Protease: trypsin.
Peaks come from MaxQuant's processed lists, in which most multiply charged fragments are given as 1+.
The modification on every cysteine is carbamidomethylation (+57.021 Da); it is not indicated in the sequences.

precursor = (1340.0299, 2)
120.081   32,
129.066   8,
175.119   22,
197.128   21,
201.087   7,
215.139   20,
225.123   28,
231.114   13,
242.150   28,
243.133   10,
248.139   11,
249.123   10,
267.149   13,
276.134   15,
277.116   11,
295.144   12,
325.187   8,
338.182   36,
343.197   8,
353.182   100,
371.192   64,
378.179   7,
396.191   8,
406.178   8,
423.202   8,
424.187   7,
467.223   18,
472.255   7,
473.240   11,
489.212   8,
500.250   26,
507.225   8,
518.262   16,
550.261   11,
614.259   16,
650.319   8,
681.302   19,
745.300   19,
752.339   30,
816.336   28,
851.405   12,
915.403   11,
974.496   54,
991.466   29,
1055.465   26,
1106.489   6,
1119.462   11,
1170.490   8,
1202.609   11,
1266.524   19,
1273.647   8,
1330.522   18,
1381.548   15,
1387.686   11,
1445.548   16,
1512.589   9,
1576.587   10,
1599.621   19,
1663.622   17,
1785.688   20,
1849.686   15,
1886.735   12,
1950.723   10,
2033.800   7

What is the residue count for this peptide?
It contains 22 residues.

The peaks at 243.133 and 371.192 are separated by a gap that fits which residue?
Measured gap 128.059 versus residue mass 128.059: a match to glutamine (Q).

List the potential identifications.
ELQFFTGESMDCDGM(ox)VAMM(ox)EYR
How sure: 85%
Alternatives: ELQFFTGESM(ox)DCDGMVAMM(ox)EYR 5%
Positional isomers that this scan does not fully resolve.

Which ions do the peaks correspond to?
175.12	y1
338.18	y2
467.22	y3
614.26	y4
745.30	y5
816.34	y6
915.40	y7
1119.46	y9
243.13	b2
371.19	b3
518.26	b4
550.26	y4-CH4SO
681.30	y5-CH4SO
752.34	y6-CH4SO
851.41	y7-CH4SO
1055.47	y9-CH4SO
1170.49	y10-CH4SO
1330.52	y11-CH4SO
1445.55	y12-CH4SO
1576.59	y13-CH4SO
1663.62	y14-CH4SO
1849.69	y16-CH4SO
1950.72	y17-CH4SO
225.12	b2-H2O
353.18	b3-H2O
500.25	b4-H2O
1599.62	b14-H2O
215.14	a2
343.20	a3
231.11	internal FT-H2O
242.15	internal LQ
248.14	internal QF-CO
249.12	internal FT
267.15	internal FF-CO
276.13	internal QF
295.14	internal FF
378.18	internal FFT-H2O
396.19	internal FFT
423.20	internal QFF
120.08	immonium F

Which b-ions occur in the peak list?
b2, b3 and b4.

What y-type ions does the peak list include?
y1, y2, y3, y4, y5, y6, y7 and y9.